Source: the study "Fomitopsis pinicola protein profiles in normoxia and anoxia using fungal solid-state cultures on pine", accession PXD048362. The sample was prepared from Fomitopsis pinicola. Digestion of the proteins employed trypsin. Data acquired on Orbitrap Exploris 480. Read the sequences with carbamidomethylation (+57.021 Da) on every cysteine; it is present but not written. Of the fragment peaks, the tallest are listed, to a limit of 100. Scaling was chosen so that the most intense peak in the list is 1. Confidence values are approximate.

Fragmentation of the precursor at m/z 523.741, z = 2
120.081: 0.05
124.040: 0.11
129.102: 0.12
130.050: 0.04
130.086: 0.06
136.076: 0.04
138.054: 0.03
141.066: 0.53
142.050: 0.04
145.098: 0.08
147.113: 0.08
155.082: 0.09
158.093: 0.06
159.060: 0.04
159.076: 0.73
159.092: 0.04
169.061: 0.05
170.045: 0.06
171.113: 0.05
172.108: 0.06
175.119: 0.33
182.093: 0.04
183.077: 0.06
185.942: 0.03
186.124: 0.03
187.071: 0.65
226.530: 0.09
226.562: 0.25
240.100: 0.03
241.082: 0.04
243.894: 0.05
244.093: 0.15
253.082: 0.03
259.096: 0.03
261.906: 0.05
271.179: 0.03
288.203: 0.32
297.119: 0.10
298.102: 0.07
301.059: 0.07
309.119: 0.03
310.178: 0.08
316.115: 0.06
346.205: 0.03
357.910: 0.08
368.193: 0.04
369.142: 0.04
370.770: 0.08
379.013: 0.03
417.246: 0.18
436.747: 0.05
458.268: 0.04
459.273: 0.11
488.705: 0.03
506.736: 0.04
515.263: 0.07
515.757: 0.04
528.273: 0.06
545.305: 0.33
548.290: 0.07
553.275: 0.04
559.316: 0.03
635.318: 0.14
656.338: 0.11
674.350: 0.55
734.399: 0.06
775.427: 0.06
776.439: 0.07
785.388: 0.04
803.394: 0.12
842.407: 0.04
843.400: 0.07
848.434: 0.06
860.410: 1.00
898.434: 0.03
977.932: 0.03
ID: GEGEEQELR 0.99
PTMs: none
Bonds covered: 7 of 8
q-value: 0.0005
From protein: Importin N-terminal domain-containing protein (FOMPIDRAFT_154393, S8FSV2)
Identified fragments: {"158.093": "y1-NH3", "159.076": "a2", "169.061": "b2-H2O", "175.119": "y1", "187.071": "b2", "244.093": "b3", "271.179": "y2-NH3", "288.203": "y2", "298.102": "internal EGE-H2O", "316.115": "internal EGE", "417.246": "y3", "528.273": "y4-NH3", "545.305": "y4", "656.338": "y5-H2O", "674.350": "y5", "803.394": "y6", "842.407": "y7-H2O", "860.410": "y7"}